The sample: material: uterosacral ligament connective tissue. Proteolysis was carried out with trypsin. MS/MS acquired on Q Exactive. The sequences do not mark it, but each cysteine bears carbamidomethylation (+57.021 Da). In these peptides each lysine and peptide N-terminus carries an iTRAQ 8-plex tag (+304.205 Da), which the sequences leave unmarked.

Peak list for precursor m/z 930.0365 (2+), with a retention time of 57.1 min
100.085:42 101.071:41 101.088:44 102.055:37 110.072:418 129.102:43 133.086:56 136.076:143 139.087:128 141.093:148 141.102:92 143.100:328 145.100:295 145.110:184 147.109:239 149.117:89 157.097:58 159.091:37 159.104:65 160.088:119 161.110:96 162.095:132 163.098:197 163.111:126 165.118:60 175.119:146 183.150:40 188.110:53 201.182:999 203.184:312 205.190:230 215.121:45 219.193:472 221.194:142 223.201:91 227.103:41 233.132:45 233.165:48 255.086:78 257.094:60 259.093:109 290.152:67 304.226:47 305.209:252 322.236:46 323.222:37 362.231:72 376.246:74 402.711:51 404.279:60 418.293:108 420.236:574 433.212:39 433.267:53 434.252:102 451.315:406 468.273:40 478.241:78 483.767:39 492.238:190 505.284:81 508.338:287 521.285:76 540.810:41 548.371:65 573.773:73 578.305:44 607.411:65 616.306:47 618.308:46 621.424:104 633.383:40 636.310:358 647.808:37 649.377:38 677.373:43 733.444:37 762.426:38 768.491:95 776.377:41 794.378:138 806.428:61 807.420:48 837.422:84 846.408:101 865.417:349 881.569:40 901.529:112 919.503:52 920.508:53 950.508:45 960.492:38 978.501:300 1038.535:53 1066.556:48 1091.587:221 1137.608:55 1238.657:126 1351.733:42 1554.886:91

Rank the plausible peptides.
DTDTGALLFIGK - very high

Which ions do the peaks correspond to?
420.236 b1, 451.315 y1, 636.310 b3, 865.417 b6, 978.501 b7, 508.338 y2, 305.209 cleaved tag, 1091.587 b8, 794.378 b5, 1238.657 b9, 621.424 y3, 768.491 y4, 837.422 a6, 521.285 b2, 618.308 b3-H2O, 950.508 a7, 1351.733 b10, 776.377 b5-H2O, 881.569 y5, 960.492 b7-H2O

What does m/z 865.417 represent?
The ion b6 gives the peak at m/z 865.417; it corresponds to the first 6 residues (DTDTGA), charge 1+.

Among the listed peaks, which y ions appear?
y1, y2, y3, y4 and y5.